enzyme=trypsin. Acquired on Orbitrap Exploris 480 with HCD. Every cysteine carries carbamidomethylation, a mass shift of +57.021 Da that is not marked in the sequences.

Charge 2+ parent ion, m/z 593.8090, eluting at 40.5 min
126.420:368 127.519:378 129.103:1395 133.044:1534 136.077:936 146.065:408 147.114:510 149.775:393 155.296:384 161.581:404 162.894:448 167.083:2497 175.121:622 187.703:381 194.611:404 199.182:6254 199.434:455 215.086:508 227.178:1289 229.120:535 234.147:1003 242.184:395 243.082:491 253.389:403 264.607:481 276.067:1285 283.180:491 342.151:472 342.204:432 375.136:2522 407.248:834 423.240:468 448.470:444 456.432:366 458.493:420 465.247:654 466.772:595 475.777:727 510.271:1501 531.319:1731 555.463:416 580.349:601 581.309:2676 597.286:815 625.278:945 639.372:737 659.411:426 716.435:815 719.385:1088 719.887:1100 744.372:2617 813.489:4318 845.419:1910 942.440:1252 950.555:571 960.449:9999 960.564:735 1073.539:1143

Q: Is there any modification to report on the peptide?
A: Negative.

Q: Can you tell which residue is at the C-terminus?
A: Arginine, R.

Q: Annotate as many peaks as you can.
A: 175.121 -> y_1 +R, 423.240 -> y_3 +FT, 510.271 -> y_4 +S, 581.309 -> y_5 +A, 744.372 -> y_6 +Y, 845.419 -> y_7 +T, 960.449 -> y_8 +D, 1073.539 -> y_9 +I, 227.178 -> b_2 +LI, 342.204 -> b_3 +D, 942.440 -> y_8-H2O, 199.182 -> a_2, 229.120 -> ID internal, 136.077 -> Imm-Y

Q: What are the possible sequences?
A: {"LIDTYASFTR": 0.99}

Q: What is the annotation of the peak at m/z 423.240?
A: Assignment for m/z 423.240: y_3, i.e. the last 3 residues (FTR), charge 1+.

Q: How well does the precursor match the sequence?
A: Compared with the calculated m/z (593.8088), the error amounts to +0.4 ppm.

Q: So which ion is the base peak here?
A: For m/z 960.449, the assignment is y_8: the last 8 residues (DTYASFTR), charge 1+.

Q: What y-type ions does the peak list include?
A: y1, y3, y4, y5, y6, y7, y8 and y9.